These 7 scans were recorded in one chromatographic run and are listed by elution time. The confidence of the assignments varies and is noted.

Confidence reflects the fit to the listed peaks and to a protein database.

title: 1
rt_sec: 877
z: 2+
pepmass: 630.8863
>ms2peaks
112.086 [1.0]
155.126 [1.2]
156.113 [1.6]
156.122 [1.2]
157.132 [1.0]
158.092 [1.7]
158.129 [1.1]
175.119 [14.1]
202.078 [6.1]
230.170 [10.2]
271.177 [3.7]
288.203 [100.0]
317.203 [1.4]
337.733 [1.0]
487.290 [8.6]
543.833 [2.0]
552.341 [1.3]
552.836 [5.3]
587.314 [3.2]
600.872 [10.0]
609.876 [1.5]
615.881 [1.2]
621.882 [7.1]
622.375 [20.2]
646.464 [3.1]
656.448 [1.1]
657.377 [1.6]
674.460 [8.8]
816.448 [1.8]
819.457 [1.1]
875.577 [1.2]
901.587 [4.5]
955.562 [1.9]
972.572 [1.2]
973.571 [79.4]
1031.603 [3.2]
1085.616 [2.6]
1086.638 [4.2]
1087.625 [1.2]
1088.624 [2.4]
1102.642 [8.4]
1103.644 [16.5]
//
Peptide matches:
  (+229.16)-SK(+229.16)PSDLR: weak, 60%
Identified fragments: {"288.203": "y2", "973.571": "b5", "622.375": "prec-17^2", "175.119": "y1", "230.170": "cleaved tag", "674.460": "b2", "487.290": "b5^2", "621.882": "prec-18^2", "271.177": "y2-17", "587.314": "y5", "646.464": "a2", "543.833": "b6^2", "955.562": "b5-18", "158.092": "y1-17", "657.377": "internal K(+229.16)PSD", "317.203": "b1", "656.448": "b2-18", "112.086": "R-17 immonium"}

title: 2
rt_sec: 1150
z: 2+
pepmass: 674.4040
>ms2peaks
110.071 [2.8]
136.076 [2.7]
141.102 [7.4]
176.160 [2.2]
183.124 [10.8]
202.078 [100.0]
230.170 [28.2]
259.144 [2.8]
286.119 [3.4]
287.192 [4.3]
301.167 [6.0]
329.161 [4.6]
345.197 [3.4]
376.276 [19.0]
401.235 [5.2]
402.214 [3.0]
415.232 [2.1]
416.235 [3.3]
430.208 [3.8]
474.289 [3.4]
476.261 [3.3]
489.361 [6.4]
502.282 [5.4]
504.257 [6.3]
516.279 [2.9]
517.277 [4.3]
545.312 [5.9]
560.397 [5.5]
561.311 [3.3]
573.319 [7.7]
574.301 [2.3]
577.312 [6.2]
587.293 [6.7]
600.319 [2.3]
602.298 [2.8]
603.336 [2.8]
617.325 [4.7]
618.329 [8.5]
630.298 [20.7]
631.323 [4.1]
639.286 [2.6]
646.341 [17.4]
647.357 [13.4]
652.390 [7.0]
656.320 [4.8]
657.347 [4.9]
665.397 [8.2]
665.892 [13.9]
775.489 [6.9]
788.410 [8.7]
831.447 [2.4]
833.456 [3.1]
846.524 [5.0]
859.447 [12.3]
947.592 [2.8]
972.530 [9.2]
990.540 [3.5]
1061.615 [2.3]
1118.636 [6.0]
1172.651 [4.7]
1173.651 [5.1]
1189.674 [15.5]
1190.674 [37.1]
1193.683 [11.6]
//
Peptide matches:
  (+229.16)-GNTATNALK(+229.16): very strong, 99%
Identified fragments: {"230.170": "cleaved tag", "376.276": "y1", "665.892": "prec-17^2", "859.447": "b7", "972.530": "b8", "788.410": "b6", "665.397": "prec-18^2", "573.319": "b4", "775.489": "y5", "489.361": "y2", "560.397": "y3", "502.282": "b3", "401.235": "b2", "846.524": "y6", "657.347": "b5-17", "287.192": "b1", "474.289": "y7^2", "831.447": "a7", "1061.615": "y8"}

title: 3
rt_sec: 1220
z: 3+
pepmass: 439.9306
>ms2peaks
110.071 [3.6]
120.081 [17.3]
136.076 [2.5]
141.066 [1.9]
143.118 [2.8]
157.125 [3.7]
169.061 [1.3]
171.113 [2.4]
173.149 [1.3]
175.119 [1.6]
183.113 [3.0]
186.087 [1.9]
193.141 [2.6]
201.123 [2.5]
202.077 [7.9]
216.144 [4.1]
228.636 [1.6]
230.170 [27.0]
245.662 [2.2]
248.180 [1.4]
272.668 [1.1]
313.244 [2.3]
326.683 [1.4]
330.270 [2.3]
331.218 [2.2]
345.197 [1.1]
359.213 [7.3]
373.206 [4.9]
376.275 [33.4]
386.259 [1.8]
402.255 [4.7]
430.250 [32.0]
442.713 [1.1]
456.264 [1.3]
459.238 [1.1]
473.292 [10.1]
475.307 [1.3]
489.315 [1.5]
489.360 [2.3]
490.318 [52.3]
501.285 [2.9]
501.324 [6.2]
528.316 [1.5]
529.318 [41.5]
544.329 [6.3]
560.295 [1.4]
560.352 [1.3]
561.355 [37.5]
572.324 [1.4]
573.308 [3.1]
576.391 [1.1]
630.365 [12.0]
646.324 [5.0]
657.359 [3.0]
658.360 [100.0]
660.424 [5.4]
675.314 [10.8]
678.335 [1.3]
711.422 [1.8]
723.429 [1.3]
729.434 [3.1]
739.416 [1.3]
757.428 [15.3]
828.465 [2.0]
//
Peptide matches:
  (+229.16)-EAVEVANK(+229.16): very strong, 98%
Identified fragments: {"658.360": "b4", "490.318": "y2", "529.318": "b3", "561.355": "y3", "376.275": "y1", "430.250": "b2", "230.170": "cleaved tag", "757.428": "b5", "630.365": "a4", "473.292": "y2-17", "359.213": "b1", "544.329": "y3-17", "501.324": "a3", "660.424": "y4", "402.255": "a2", "729.434": "a5", "143.118": "internal AV-28", "171.113": "internal AV", "331.218": "a1", "245.662": "y2^2", "828.465": "b6", "186.087": "internal AN", "739.416": "b5-18", "272.668": "y3-17^2"}

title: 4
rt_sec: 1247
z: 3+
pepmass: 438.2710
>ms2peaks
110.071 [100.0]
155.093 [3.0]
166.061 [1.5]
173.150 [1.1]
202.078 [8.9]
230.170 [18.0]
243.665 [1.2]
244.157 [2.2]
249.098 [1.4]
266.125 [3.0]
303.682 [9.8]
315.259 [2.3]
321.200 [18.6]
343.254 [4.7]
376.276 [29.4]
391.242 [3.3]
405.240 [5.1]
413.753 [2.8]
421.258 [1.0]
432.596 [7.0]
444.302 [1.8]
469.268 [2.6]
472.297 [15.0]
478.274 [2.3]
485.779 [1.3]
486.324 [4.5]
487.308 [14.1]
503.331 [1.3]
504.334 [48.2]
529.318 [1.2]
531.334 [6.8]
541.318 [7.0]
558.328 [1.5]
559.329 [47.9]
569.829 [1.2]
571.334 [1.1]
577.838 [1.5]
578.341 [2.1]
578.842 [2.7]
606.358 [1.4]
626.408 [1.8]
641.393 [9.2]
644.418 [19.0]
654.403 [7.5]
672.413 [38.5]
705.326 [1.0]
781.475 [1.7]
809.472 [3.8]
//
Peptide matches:
  (+229.16)-LESLHQK(+229.16): moderate, 80%
Identified fragments: {"110.071": "H immonium", "504.334": "y2", "559.329": "b3", "672.413": "b4", "376.276": "y1", "644.418": "a4", "321.200": "y3^2", "230.170": "cleaved tag", "472.297": "b2", "487.308": "y2-17", "641.393": "y3", "654.403": "b4-18", "432.596": "prec-17^3", "541.318": "b3-18", "531.334": "a3", "405.240": "b5^2", "343.254": "b1", "486.324": "y2-18", "809.472": "b5", "266.125": "internal HQ", "469.268": "b6^2", "315.259": "a1", "244.157": "y2-17^2", "444.302": "a2", "781.475": "a5", "485.779": "y6^2", "421.258": "y5^2"}

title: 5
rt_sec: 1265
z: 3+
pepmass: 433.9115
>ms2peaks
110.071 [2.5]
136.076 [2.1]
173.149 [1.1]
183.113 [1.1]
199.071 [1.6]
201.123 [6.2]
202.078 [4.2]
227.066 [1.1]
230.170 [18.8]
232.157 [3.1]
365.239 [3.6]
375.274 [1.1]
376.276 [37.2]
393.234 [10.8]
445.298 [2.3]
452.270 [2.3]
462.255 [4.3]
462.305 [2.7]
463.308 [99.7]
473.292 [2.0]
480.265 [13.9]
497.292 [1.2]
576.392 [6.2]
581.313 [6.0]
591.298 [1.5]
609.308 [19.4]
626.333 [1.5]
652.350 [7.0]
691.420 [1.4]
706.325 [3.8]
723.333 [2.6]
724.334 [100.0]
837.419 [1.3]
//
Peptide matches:
  (+229.16)-YSEDISK(+229.16): strong, 90%
Identified fragments: {"724.334": "b4", "463.308": "y2", "376.276": "y1", "609.308": "b3", "230.170": "cleaved tag", "480.265": "b2", "393.234": "b1", "201.123": "internal IS", "576.392": "y3", "581.313": "a3", "462.255": "b2-18", "706.325": "b4-18", "365.239": "a1", "232.157": "y2^2", "445.298": "y2-18", "452.270": "a2", "136.076": "Y immonium", "591.298": "b3-18", "691.420": "y4", "837.419": "b5", "183.113": "internal IS-18"}

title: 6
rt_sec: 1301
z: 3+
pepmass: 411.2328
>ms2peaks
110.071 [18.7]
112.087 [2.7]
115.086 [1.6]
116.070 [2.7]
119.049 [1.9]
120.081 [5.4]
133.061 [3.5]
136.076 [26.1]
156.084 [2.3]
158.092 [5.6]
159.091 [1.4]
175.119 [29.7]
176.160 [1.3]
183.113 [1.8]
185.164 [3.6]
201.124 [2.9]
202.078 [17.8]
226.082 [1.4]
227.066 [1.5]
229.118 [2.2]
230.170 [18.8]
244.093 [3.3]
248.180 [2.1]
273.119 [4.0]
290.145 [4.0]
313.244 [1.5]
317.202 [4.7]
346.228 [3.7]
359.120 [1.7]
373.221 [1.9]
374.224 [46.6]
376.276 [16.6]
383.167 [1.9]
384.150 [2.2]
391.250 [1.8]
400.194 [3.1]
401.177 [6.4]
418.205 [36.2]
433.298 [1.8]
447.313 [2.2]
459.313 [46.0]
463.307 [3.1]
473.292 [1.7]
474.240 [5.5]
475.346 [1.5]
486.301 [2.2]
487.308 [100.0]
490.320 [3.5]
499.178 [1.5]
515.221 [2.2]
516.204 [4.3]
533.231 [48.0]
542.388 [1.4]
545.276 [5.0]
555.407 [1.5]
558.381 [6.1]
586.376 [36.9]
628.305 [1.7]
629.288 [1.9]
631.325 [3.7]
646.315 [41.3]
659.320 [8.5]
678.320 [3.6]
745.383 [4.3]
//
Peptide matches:
  (+229.16)-SGIVLDQDR: very strong, 99%
Identified fragments: {"487.308": "b3", "533.231": "y4", "374.224": "b2", "459.313": "a3", "646.315": "y5", "586.376": "b4", "418.205": "y3", "175.119": "y1", "230.170": "cleaved tag", "401.177": "y3-17", "558.381": "a4", "158.092": "y1-17", "317.202": "b1", "745.383": "y6", "516.204": "y4-17", "290.145": "y2", "273.119": "y2-17", "346.228": "a2", "244.093": "internal DQ", "400.194": "y3-18", "201.124": "internal LD-28", "112.087": "R-17 immonium", "515.221": "y4-18", "229.118": "internal LD", "629.288": "y5-17", "359.120": "internal DQD", "628.305": "y5-18"}

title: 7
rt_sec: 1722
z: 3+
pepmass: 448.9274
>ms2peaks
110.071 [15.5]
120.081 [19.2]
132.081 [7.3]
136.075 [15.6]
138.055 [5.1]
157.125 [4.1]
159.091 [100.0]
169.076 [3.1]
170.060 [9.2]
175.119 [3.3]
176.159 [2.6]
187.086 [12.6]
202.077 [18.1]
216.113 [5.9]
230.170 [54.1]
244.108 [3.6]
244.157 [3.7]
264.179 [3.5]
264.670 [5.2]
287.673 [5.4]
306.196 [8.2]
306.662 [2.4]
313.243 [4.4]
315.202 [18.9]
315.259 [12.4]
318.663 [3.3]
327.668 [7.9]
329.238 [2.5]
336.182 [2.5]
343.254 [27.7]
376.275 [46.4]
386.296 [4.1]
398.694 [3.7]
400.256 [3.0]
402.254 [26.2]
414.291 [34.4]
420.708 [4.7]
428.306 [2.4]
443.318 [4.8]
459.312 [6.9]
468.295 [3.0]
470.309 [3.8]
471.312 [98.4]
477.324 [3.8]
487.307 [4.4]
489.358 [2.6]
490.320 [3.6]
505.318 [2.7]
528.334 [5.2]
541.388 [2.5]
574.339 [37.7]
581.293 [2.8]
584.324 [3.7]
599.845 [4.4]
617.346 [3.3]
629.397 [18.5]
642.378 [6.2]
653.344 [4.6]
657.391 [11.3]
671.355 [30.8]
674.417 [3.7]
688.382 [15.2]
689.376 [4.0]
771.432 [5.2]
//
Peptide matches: not identified

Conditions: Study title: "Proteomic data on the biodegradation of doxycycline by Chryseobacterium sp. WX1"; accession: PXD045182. Source organism: Chryseobacterium sp. P567. Sample details: strain: WX1; material: cells; time: 24 h; medium: doxycycline degradation medium. Proteolytic enzyme: trypsin. Fragment spectra were generated by HCD and measured on Orbitrap Exploris 480.